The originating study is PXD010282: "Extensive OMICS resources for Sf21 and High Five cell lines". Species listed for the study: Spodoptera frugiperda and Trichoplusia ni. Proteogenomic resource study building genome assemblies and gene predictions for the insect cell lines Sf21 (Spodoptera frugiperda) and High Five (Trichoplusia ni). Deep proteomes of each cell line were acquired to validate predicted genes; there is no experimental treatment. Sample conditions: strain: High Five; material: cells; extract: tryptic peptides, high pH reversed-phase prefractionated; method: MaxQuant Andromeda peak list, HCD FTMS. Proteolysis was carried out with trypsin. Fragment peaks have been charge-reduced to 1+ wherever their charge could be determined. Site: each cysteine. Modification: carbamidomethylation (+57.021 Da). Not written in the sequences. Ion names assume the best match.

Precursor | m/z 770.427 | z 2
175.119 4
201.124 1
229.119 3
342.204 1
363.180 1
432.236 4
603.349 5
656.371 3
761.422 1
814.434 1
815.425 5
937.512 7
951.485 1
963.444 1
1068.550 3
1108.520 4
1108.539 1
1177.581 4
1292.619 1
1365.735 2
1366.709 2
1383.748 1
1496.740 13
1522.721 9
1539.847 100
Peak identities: y1 at 175.12; a2 at 201.12; b2 at 229.12; b3 at 342.20; y5 at 603.35; y11++ at 656.37; precursor-H2O++ at 761.42; y7 at 815.43; b8 at 937.51; y9-NH3 at 1068.55; b12 at 1365.74; precursor at 1539.85
Peptide: VELLNRPDVSLER
Posterior probability: 90%
Calculated monoisotopic mass: 1538.8417 Da
Matched intensity: 75%
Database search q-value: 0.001
Species: Trichoplusia ni
Order not fixed by the main ion series: V1-E2, L4-R6, P7-D8, V9-E12